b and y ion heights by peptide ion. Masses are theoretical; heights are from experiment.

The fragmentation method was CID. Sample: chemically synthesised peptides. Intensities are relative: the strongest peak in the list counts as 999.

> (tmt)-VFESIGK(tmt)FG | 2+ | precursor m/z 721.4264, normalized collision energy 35
<peaks>
(329.2386 370) (b1)
(476.3070 200) (b2)
(483.7765 10) (y7²⁺)
(557.3107 10) (y8²⁺)
(580.3656 110) (y3)
(605.3496 490) (b3)
(610.3762 709) (b7²⁺)
(637.3871 490) (y4)
(683.9104 999) (b8²⁺)
(692.3817 310) (b4)
(750.4711 190) (y5)
(805.4657 200) (b5)
(837.5032 569) (y6)
(862.4872 100) (b6)
(966.5458 280) (y7)
(1113.6141 749) (y8)
</peaks>

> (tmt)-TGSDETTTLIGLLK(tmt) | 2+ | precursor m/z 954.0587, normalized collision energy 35
<peaks>
(331.2179 60) (b1)
(376.2757 450) (y1)
(388.2393 50) (b2)
(475.2714 70) (b3)
(489.3598 350) (y2)
(493.8442 80) (y7²⁺)
(590.2983 949) (b4)
(602.4438 140) (y3)
(659.4653 999) (y4)
(719.3409 290) (b5)
(772.5494 579) (y5)
(820.3886 200) (b6)
(885.6335 330) (y6)
(921.4363 799) (b7)
(986.6812 290) (y7)
(1022.4839 290) (b8)
(1087.7288 230) (y8)
(1135.5680 529) (b9)
(1188.7765 330) (y9)
(1248.6521 759) (b10)
(1305.6736 290) (b11)
(1317.8191 819) (y10)
(1418.7576 330) (b12)
(1432.8461 80) (y11)
(1519.8781 40) (y12)
(1531.8417 270) (b13)
(1576.8995 180) (y13)
</peaks>

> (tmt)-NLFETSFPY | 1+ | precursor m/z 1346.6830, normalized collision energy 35
<peaks>
(457.2972 215) (b2)
(604.3656 323) (b3)
(733.4082 630) (b4)
(834.4559 538) (b5)
(921.4879 860) (b6)
(1068.5563 999) (b7)
(1165.6091 46) (b8)
</peaks>

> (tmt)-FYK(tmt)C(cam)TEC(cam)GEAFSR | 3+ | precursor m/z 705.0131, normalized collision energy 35
<peaks>
(262.1510 24) (y2)
(377.2386 171) (b1)
(409.2194 49) (y3)
(449.2836 171) (b3²⁺)
(480.2565 560) (y4)
(529.2989 195) (b4²⁺)
(540.3019 97) (b2)
(579.8228 219) (b5²⁺)
(609.2991 24) (y5)
(644.3440 487) (b6²⁺)
(666.3206 171) (y6)
(724.3594 219) (b7²⁺)
(752.8701 244) (b8²⁺)
(787.3687 171) (y11²⁺)
(817.3914 828) (b9²⁺)
(826.3512 341) (y7)
(852.9099 999) (b10²⁺)
(868.9003 609) (y12²⁺)
(926.4442 439) (b11²⁺)
(955.3938 171) (y8)
(969.9601 560) (b12²⁺)
(1056.4415 97) (y9)
(1057.5905 73) (b4)
(1216.4722 73) (y10)
</peaks>

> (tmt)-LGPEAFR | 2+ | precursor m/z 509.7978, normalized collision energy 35
<peaks>
(175.1190 240) (y1)
(322.1874 30) (y2)
(343.2543 310) (b1)
(393.2245 819) (y3)
(400.2757 180) (b2)
(497.3285 30) (b3)
(522.2671 10) (y4)
(619.3198 150) (y5)
(626.3711 999) (b4)
(676.3413 599) (y6)
(697.4082 649) (b5)
(844.4766 430) (b6)
</peaks>